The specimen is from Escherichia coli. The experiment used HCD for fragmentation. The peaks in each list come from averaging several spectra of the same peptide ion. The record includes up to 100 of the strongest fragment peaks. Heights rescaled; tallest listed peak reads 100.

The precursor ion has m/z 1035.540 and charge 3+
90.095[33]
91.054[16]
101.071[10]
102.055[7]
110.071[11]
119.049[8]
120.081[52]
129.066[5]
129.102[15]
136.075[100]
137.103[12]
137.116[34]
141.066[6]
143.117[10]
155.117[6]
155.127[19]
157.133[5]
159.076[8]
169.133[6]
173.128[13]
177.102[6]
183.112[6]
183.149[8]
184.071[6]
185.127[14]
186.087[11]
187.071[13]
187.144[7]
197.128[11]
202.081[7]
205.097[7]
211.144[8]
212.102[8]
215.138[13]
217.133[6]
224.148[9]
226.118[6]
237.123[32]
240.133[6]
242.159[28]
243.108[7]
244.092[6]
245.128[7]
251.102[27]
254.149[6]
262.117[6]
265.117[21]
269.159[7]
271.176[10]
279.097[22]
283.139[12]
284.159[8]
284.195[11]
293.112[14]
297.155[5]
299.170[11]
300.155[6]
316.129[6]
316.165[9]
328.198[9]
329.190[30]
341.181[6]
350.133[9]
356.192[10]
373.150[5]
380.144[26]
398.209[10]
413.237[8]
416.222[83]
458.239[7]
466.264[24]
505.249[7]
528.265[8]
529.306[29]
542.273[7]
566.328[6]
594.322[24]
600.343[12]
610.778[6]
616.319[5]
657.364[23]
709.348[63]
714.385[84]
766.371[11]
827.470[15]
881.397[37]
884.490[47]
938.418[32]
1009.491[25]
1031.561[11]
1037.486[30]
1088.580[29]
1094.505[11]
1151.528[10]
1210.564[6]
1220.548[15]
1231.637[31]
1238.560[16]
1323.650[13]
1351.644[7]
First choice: LPFAYAKDGISYTFSIVPNALGK[+8.0142]DDEVR[+10.0083]
Confidence in the match: 0.90
Bond coverage: 6 of 27
Species: Escherichia coli
Residues whose order the peaks leave open: L1-P2, F3-V17, P18-D24
Identified fragments: 185.13 (y1 +R[+10.0083]), 284.20 (y2 +V), 413.24 (y3 +E), 528.27 (y4 +D), 1231.64 (y11), 616.32 (y11^2), 211.14 (b2 +LP), 183.15 (a2), 283.14 (int(PNA)), 299.17 (int(NAL)), 316.17 (int(PFA)), 356.19 (int(NALG)), 102.06 (E immonium), 120.08 (F immonium), 136.08 (Y immonium)